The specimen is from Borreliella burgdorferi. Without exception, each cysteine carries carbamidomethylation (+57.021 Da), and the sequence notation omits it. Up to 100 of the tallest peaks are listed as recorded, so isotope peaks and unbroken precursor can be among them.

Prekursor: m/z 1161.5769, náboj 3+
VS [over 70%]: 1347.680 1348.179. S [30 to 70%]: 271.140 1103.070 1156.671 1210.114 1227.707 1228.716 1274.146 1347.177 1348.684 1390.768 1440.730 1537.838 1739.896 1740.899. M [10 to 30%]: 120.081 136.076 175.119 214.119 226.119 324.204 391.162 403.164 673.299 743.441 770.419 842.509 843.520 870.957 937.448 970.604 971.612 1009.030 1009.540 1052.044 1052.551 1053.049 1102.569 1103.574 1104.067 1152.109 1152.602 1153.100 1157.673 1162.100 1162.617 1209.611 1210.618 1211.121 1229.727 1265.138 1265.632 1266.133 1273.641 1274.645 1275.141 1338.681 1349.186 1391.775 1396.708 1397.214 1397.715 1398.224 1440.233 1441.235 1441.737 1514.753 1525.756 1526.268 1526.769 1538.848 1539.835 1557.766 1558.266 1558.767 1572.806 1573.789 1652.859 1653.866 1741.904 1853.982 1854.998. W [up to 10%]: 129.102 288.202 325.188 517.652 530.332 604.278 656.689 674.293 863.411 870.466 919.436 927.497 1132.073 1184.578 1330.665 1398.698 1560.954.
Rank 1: VNGVSM[+15.9949]SVFQDVTSYISDFYAGEKVNVEILR
P(correct): 99%
Formula: C155H240N38O51S; Monoisotopic mass: 3481.7075 Da; Order taken from the database: V1-N2, V4-M6, S14-I16, G22-E23, N26-V27, E28-I29
Ions assigned: 1347.680 = y23(2+)+i | 1348.179 = y23(2+)+2i | 271.140 = b3 | 1740.899 = y15+i | 1739.896 = y15 | 1347.177 = y23(2+) | 1274.146 = y22(2+)+i | 1227.707 = y11 | 1156.671 = y10 | 1348.684 = y23(2+)+3i | 1210.114 = y21(2+)+i | 1440.730 = y25(2+)+i | 1390.768 = y12 | 1537.838 = y13 | 1228.716 = y11+i | 1152.602 = y20(2+)+i | 1741.904 = y15+2i | 1391.775 = y12+i | 970.604 = y8 | 1441.235 = y25(2+)+2i | 1538.848 = y13+i | 1210.618 = y21(2+)+2i | 1209.611 = y21(2+) | 1273.641 = y22(2+) | 1397.214 = y24(2+)+i | 743.441 = y6 | 1397.715 = y24(2+)+2i | 1157.673 = y10+i | 1539.835 = y13+2i | 1153.100 = y20(2+)+2i | 1052.044 = y18(2+) | 1441.737 = y25(2+)+3i | 1102.569 = y19(2+) | 214.119 = b2 | 1653.866 = y14+i | 391.162 = int FQD | 1052.551 = y18(2+)+i | 136.076 = Imm-Y | 1396.708 = y24(2+) | 1265.632 = y22-17(2+)+i | 175.119 = y1 | 842.509 = y7 | 1274.645 = y22(2+)+2i | 1053.049 = y18(2+)+2i | 1266.133 = y22-17(2+)+2i | 1440.233 = y25(2+) | 1265.138 = y22-17(2+) | 1275.141 = y22(2+)+3i | 1398.224 = y24(2+)+3i | 1652.859 = y14 | 843.520 = y7+i | 937.448 = b9 | 1152.109 = y20(2+) | 971.612 = y8+i | 1211.121 = y21(2+)+3i | 1229.727 = y11+2i | 673.299 = b7-18 | 120.081 = Imm-F | 604.278 = b6 | 530.332 = y4 | 288.202 = y2 | 674.293 = b7-18+i | 919.436 = b9-18